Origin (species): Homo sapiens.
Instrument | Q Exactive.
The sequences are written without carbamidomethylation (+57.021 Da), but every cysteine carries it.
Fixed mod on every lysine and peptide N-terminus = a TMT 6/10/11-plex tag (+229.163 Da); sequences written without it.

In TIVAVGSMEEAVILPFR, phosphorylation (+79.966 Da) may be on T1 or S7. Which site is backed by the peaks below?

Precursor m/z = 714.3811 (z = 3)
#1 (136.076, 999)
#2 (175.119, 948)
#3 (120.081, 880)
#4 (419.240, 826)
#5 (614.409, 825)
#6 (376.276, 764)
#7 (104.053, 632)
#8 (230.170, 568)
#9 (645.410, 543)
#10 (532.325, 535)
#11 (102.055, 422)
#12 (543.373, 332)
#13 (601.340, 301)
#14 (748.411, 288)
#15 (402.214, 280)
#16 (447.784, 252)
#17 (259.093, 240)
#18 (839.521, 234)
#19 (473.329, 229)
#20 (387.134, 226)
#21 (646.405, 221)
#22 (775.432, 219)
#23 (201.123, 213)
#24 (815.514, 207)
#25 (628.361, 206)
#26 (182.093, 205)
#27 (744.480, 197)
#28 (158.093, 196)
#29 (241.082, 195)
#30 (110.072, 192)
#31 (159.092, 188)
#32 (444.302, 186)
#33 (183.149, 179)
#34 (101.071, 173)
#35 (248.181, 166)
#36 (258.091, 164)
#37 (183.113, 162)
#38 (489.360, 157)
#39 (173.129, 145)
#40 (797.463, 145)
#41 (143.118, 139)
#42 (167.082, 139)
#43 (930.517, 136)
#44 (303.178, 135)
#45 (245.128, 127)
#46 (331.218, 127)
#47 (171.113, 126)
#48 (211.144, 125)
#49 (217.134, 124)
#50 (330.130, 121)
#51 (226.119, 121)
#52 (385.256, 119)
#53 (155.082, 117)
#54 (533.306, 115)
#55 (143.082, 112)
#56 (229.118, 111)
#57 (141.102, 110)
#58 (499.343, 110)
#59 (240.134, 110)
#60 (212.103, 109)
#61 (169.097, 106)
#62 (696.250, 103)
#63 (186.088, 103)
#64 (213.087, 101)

The modification sits at S7, so the peptide is TIVAVGS[+79.9663]MEEAVILPFR. A modification at S7 accounts for b2 at 444.302, b3 at 543.373 and b4 at 614.409, whereas one at T1 does not.

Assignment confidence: almost certain, 99%
Peaks accounted for: 175.119 (y1), 419.240 (y3), 532.325 (y4), 645.410 (y5), 744.480 (y6), 815.514 (y7), 331.218 (b1), 444.302 (b2), 543.373 (b3), 614.409 (b4), 158.093 (y1-17), 402.214 (y3-17), 839.521 (b7-98), 143.118 (internal VA-28), 171.113 (internal VA), 183.149 (internal LP-28), 211.144 (internal LP), 217.134 (internal PF-28), 241.082 (internal EE-18), 245.128 (internal PF), 259.093 (internal EE), 330.130 (internal EEA), 102.055 (immonium E), 104.053 (immonium M), 120.081 (immonium F), 230.170 (tag ion), 646.405 (y5 M+1)